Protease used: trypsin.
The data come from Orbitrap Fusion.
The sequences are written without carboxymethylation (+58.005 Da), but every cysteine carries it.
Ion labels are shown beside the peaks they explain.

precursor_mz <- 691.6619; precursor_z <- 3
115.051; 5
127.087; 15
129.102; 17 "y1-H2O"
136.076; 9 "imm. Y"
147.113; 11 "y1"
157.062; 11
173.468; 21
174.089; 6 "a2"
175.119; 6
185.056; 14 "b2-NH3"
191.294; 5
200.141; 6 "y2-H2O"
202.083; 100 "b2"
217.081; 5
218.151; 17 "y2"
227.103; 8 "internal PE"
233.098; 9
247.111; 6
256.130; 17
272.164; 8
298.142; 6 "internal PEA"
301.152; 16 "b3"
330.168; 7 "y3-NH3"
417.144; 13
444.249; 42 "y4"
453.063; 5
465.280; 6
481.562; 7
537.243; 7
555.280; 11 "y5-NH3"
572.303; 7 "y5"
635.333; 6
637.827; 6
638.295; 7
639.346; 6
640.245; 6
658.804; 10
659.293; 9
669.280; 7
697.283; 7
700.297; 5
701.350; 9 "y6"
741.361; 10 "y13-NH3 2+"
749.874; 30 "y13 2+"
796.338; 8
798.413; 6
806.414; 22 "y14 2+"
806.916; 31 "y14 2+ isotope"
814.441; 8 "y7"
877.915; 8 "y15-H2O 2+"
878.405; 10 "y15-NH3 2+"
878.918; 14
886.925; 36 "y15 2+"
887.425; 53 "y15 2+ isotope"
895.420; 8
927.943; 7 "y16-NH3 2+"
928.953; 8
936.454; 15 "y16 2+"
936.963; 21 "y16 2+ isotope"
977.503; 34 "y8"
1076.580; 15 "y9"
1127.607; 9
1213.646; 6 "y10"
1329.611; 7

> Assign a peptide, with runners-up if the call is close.
SNVCINGNHVYLEQPEAK
Estimated confidence: almost certain, 99%